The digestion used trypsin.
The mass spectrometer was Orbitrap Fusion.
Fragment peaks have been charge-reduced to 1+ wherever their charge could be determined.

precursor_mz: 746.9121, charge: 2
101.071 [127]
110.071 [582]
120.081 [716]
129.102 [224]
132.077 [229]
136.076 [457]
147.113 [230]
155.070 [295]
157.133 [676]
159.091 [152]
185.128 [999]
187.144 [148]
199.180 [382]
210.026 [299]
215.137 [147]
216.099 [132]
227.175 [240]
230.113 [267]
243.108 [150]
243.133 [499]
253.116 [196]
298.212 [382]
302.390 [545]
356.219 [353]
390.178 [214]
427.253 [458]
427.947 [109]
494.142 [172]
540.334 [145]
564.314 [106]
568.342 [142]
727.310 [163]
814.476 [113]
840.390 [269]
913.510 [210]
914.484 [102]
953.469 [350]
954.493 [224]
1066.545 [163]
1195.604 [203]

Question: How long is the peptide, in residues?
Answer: The peptide has 13 residues.

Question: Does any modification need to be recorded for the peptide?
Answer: No.

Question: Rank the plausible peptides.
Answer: ALLELLIEHAHYA (99%)

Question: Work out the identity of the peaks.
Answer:
b2 185.128
a2 157.133
immonium H 110.071
LE internal 243.133
b4 427.253
immonium Y 136.076
LL-CO internal 199.180
b3 298.212
y8 953.469
y7 840.390
LL internal 227.175
y3 390.178
y10 1195.604
y2 253.116
y6 727.310
y9 1066.545
LE-CO internal 215.137
b5 540.334

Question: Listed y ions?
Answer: y2, y3, y6, y7, y8, y9 and y10.